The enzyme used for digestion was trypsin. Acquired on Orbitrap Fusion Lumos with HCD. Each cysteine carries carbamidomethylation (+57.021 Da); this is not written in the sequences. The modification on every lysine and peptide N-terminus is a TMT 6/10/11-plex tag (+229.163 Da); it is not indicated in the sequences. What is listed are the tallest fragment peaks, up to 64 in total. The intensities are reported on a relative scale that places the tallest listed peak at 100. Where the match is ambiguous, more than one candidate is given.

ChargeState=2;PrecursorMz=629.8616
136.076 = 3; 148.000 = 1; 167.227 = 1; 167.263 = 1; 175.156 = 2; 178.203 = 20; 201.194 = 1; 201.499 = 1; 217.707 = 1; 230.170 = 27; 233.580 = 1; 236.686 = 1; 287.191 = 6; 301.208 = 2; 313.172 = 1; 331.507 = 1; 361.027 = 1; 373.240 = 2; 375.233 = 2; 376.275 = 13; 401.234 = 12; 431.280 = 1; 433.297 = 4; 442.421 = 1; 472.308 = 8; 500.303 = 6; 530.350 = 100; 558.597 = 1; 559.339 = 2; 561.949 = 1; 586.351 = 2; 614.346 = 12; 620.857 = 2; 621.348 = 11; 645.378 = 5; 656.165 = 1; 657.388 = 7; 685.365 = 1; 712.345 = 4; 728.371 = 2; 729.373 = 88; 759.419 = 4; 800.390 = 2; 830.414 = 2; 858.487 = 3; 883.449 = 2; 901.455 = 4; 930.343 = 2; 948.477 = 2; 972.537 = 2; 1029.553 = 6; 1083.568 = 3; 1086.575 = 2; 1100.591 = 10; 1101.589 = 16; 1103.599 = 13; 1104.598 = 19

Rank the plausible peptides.
GNVNDPGK
Confidence: almost certain

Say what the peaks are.
mz,ion
230.170,tag ion
287.191,b1
373.240,a2
376.275,y1
401.234,b2
433.297,y2
472.308,a3
500.303,b3
530.350,y3
586.351,a4
614.346,b4
620.857,prec-H2O^2+
621.348,prec-NH3^2+
645.378,y4
712.345,b5-NH3
729.373,b5
759.419,y5
858.487,y6
883.449,b7
972.537,y7

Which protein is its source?
2-oxoisovalerate dehydrogenase subunit alpha, mitochondrial (Bckdha, P50136), residues 177 to 184.

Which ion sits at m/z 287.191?
The signal at m/z 287.191 corresponds to b1, namely the first residue (G), charge 1+.

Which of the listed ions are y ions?
y1, y2, y3, y4, y5, y6 and y7.

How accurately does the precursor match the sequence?
The calculated m/z equals 629.8614; accordingly, the error equals +0.3 ppm.